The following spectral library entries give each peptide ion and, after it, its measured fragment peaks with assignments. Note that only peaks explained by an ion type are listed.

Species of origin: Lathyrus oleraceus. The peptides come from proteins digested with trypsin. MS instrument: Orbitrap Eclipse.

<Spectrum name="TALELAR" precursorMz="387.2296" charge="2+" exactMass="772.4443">
<mz_values>74.060 84.044 86.096 102.055 112.087 145.097 155.081 157.133 158.092 173.092 175.119 185.128 215.139 229.129 243.134 246.156 268.166 314.171 342.214 356.218 359.240 470.272 471.258 488.283 584.341 601.367 672.403</mz_values>
<intensity_values>18 11 59 3 2 100 3 11 9 28 41 6 16 10 16 8 6 3 7 5 38 7 3 57 2 84 16</intensity_values>
<label>"a1" "E-H2O immonium" "L/I immonium" "E immonium" "R-NH3 immonium" "a2" "b2-H2O" "int(AL-CO)" "y1-NH3" "b2" "y1" "int(AL)" "int(LE-CO)" "y2-NH3" "int(LE)" "y2" "b3-H2O" "int(ALE)" "y3-NH3" "int(LEL)" "y3" "y4-H2O" "y4-NH3" "y4" "y5-NH3" "y5" "y6"</label>
</Spectrum>
Match confidence: 99%

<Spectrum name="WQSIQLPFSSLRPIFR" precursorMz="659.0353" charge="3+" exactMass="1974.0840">
<mz_values>120.080 159.091 175.118 242.150 298.118 315.145 329.182 384.164 402.173 532.323 610.350 666.891 722.411 722.908 730.919 731.422 787.466 787.965 821.973 830.979 831.480 886.495 886.995 895.002 895.507 1202.664 1219.691</mz_values>
<intensity_values>4 34 7 4 18 10 8 4 3 7 28 17 5 5 22 24 20 21 5 77 100 29 45 8 14 10 5</intensity_values>
<label>"F immonium" "W immonium" "y1" "int(IQ)" "b2-NH3" "b2" "int(QSI)" "b3-H2O" "b3" "y4" "y10++" "y11++" "y12-NH3++" "y12-NH3++ 13C" "y12++" "y12++ 13C" "y13++" "y13++ 13C" "y14-H2O++" "y14++" "y14++ 13C" "y15-NH3++" "y15-NH3++ 13C" "y15++" "y15++ 13C" "y10-NH3" "y10"</label>
</Spectrum>
Match confidence: 99%